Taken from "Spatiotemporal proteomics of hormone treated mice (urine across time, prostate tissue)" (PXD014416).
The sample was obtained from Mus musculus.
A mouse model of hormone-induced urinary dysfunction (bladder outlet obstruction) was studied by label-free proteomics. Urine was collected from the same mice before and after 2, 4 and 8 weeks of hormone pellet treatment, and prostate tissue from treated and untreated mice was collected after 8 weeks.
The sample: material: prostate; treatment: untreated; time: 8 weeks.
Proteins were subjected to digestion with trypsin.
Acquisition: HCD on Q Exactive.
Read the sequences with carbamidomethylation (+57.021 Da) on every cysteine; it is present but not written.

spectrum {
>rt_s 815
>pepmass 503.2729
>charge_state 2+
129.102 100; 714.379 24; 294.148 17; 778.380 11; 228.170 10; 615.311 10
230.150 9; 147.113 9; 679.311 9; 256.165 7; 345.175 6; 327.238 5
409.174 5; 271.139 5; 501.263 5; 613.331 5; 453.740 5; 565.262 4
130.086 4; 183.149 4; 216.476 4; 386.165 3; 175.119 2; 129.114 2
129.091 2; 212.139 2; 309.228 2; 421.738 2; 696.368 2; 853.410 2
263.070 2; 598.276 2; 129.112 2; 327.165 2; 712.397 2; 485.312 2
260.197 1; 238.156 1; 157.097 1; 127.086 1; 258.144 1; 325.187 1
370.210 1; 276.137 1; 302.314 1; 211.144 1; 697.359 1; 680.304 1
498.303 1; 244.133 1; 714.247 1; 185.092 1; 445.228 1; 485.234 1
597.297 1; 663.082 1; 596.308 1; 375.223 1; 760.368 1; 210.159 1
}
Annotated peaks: 129.102 -> y1-H2O+; 130.086 -> y1-NH3+; 147.113 -> y1+; 210.159 -> b2-H2O+; 211.144 -> b2-NH3+; 212.139 -> b4-H2O++; 228.170 -> b2+; 230.150 -> y2-CH4SO+; 271.139 -> internal-VNG; 276.137 -> y2-H2O+; 294.148 -> y2+; 309.228 -> b3-H2O+; 327.238 -> b3+; 345.175 -> y3-CH4SO+; 370.210 -> internal-VNGV; 386.165 -> internal-NGVD; 409.174 -> y3+; 421.738 -> y8-CH4SO++; 445.228 -> y8-NH3++; 453.740 -> y8++; 498.303 -> b5+; 501.263 -> y5-CH4SO+; 565.262 -> y5+; 615.311 -> y6-CH4SO+; 679.311 -> y6+; 712.397 -> b7+; 714.379 -> y7-CH4SO+; 760.368 -> y7-H2O+; 778.380 -> y7+
Candidate sequences:
1) VKVNGVDM[+15.9949]K [0.99]
Mods: oxidation on M8
Chemical formula: C42H76N12O14S
Error: -1.2 ppm
Explained intensity: 82%
Cleavages seen: 8 of 8
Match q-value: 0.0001
Source protein: Mucin-2 (Fcgbpl1, E9PVG8)
Residues: 911-919
Neutral mass: 1004.531 Da
Order taken from the database: none